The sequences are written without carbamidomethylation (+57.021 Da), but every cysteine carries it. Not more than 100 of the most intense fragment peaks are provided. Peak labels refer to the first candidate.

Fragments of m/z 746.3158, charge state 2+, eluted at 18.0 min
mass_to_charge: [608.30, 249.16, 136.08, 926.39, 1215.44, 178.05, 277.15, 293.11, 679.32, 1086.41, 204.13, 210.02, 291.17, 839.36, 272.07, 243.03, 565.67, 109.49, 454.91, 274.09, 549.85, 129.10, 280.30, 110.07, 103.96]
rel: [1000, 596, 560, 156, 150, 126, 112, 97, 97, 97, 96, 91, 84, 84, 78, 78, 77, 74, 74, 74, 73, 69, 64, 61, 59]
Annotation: y1-H2O 129.10 | immonium Y 136.08 | y2 204.13 | a2 249.16 | b2 277.15 | y3 291.17 | internal YE 293.11 | y6 608.30 | y8 839.36 | y9 926.39
Peptide matches:
1) LYECSCAPGYSGK, very strong
Mods: only the fixed ones; Chemical formula: C63H94N16O22S2; Precursor mass error: +0.0 ppm; Backbone bonds with an ion: 6 of 12; Measured neutral mass: 1490.617 Da; Termini: one end was not made by the enzyme

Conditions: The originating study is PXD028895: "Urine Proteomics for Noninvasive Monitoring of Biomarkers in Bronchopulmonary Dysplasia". In terms of species, the sample is from Homo sapiens. Recorded for this sample: material: urine; time: within 72 hours of birth; extract: MStern Blotting tryptic digest. Digest: trypsin. Instrument = Q Exactive; fragmentation = HCD.